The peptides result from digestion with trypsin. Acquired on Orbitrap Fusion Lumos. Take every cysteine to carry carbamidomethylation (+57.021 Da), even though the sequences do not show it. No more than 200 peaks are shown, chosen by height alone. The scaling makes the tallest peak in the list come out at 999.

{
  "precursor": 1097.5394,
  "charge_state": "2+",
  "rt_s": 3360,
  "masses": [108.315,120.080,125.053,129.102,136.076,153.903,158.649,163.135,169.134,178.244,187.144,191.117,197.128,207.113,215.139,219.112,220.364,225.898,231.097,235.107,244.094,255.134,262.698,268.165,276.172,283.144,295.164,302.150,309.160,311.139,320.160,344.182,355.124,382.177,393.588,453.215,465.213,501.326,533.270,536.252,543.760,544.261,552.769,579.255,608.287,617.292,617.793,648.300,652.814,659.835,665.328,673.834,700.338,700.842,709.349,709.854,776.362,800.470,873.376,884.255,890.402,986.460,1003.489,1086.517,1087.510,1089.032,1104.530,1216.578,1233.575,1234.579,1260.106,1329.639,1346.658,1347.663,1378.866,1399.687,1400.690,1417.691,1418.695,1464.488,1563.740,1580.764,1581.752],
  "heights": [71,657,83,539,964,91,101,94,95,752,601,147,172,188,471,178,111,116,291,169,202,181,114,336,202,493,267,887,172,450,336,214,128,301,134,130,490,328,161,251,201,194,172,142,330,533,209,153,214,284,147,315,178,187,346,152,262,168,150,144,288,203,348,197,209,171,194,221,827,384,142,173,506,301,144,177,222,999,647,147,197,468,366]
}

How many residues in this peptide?
18 residues.

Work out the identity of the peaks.
295.164 (y_2 +IY); 276.172 (b_2 +FK); 533.270 (b_4 +EQ); 648.300 (b_5 +D); 776.362 (b_6 +Q); 890.402 (b_7 +N); 1003.489 (b_8 +L); 1104.530 (b_9 +T); 552.769 (b_9^2+); 1233.575 (b_10 +E); 617.292 (b_10^2+); 1346.658 (b_11 +I); 673.834 (b_11^2+); 1417.691 (b_12 +A); 709.349 (b_12^2+); 1580.764 (b_13 +Y); 873.376 (b_7-17); 986.460 (b_8-17); 1086.517 (b_9-18); 1087.510 (b_9-17); 543.760 (b_9-18^2+); 608.287 (b_10-18^2+); 1329.639 (b_11-17); 665.328 (b_11-17^2+); 1399.687 (b_12-18); 1400.690 (b_12-17); 700.338 (b_12-18^2+); 700.842 (b_12-17^2+); 1563.740 (b_13-17); 1089.032 (parent-17^2+); 187.144 (internal-LT-28); 191.117 (internal-FA-28); 197.128 (internal-LT-18); 207.113 (internal-AY-28); 215.139 (internal-LT); 219.112 (internal-FA); 231.097 (internal-TE); 235.107 (internal-AY); 244.094 (internal-QD); 283.144 (internal-YF-28); 302.150 (internal-FAT-18); 311.139 (internal-YF); 320.160 (internal-FAT); 344.182 (internal-LTE); 382.177 (internal-AYF); 453.215 (internal-AYFA); 120.080 (Imm-F); 136.076 (Imm-Y); 544.261 (b_9-18^2+ isotope); 617.793 (b_10^2+ isotope); 709.854 (b_12^2+ isotope); 1234.579 (b_10 isotope); 1347.663 (b_11 isotope); 1418.695 (b_12 isotope)

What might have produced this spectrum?
FKEQDQNLTEIAYFATIY
ID confidence: firm
Close rivals: none